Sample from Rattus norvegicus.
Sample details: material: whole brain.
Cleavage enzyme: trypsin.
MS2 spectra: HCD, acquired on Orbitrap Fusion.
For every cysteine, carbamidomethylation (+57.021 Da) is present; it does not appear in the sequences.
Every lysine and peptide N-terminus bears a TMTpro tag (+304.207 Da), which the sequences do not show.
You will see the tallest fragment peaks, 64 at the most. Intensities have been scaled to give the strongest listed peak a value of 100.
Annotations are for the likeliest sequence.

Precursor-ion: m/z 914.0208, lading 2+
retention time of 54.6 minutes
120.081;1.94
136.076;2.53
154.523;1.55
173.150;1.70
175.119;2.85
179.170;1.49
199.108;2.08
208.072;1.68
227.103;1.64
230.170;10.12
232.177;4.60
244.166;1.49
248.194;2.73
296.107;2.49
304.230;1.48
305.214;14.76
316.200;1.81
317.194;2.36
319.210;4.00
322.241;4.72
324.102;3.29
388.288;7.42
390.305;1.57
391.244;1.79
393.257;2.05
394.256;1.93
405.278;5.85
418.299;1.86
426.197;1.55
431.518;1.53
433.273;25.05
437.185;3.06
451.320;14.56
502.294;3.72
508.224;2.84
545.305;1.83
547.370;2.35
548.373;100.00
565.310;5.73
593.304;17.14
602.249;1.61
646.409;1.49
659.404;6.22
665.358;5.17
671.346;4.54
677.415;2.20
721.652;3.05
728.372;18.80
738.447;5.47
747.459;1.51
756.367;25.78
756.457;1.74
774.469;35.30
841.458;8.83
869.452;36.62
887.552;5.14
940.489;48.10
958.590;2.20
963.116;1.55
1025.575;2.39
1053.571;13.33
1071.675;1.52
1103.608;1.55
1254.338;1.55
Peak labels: 451.320 [y1 +K]; 548.373 [y2 +P]; 677.415 [y3 +E]; 774.469 [y4 +P]; 887.552 [y5 +L]; 958.590 [y6 +A]; 1071.675 [y7 +L]; 433.273 [b1 +Q]; 593.304 [b2 +C]; 756.367 [b3 +Y]; 869.452 [b4 +L]; 940.489 [b5 +A]; 1053.571 [b6 +L]; 659.404 [y3-H2O]; 756.457 [y4-H2O]; 405.278 [a1]; 565.310 [a2]; 728.372 [a3]; 841.458 [a4]; 1025.575 [a6]; 199.108 [internal-PE-CO]; 227.103 [internal-PE]; 296.107 [internal-CY-CO]; 324.102 [internal-CY]; 437.185 [internal-CYL]; 508.224 [internal-CYLA]; 136.076 [imm(Y)]; 305.214 [whole tag]
Match: QCYLALPEPK
Estimated probability: 99%
Alternative assignments: none in contention
Formula: C71[13C]14H137N15[15N]4O22S
Calculated monoisotopic mass: 1826.0257 Da
Mass error: +0.7 ppm
Cleavages seen: 9 of 9
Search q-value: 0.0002
From protein: Mitochondrial ubiquitin ligase activator of NFKB 1 (Mul1, A6ITH8)
Protein's organism: Rattus norvegicus